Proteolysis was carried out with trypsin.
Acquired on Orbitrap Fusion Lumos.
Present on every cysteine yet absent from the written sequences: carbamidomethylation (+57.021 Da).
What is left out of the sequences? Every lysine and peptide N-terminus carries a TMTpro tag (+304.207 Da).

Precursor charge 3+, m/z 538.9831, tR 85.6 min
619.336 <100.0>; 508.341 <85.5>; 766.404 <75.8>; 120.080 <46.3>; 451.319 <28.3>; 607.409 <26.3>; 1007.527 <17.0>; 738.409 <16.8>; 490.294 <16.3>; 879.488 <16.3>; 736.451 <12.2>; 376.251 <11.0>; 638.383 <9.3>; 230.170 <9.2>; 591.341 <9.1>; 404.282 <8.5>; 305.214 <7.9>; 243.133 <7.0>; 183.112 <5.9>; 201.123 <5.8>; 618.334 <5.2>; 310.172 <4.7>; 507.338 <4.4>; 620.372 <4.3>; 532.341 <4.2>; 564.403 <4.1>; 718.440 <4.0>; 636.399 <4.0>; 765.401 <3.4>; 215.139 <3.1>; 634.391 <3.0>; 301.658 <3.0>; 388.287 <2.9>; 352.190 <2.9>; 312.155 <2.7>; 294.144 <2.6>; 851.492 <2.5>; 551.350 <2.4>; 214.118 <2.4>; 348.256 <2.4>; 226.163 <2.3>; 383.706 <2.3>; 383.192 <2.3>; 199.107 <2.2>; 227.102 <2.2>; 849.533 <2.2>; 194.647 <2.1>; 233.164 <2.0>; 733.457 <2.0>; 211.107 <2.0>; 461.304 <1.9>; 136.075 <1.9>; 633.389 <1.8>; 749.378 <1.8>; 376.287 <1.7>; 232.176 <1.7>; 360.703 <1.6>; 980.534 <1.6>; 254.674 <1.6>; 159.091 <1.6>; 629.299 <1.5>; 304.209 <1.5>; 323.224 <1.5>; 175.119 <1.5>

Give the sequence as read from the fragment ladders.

The precursor's neutral mass is 1613.927 Da, given m/z 538.9831 and charge 3+.

y series from the C-terminal end, starting value H2O + H+ (19.018):
y1 451.319: +432.301 = K(+304.21)
y2 508.341: +57.022 = G
y3 607.409: +99.068 = V
y4 736.451: +129.042 = E
y5 849.533: +113.082 = L/I
Final y -> MH+: 765.40 = an unread stretch

b ions: N-terminus first, starting mass one proton (1.007):
b1 376.251: +375.244 = A with the terminal +304.21
b2 490.294: +114.043 = N
b3 619.336: +129.042 = E
b4 766.404: +147.068 = F
b5 879.488: +113.084 = L/I

The matched peptide reads ANEFLEVGK and has a calculated mass of 1613.927 Da. The mass differences alone cannot distinguish L from I.

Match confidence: confident
Peak labels: 120.080: F immonium, 215.139: int. LE-CO, 226.163: y1²⁺, 243.133: int. LE, 254.674: y2²⁺, 304.209: y3²⁺, 305.214: tag ion, 348.256: a1, 376.251: b1, 451.319: y1, 490.294: b2, 508.341: y2, 591.341: a3, 607.409: y3, 619.336: b3, 718.440: y4-H2O, 736.451: y4, 738.409: a4, 749.378: b4-NH3, 766.404: b4, 849.533: y5, 851.492: a5, 879.488: b5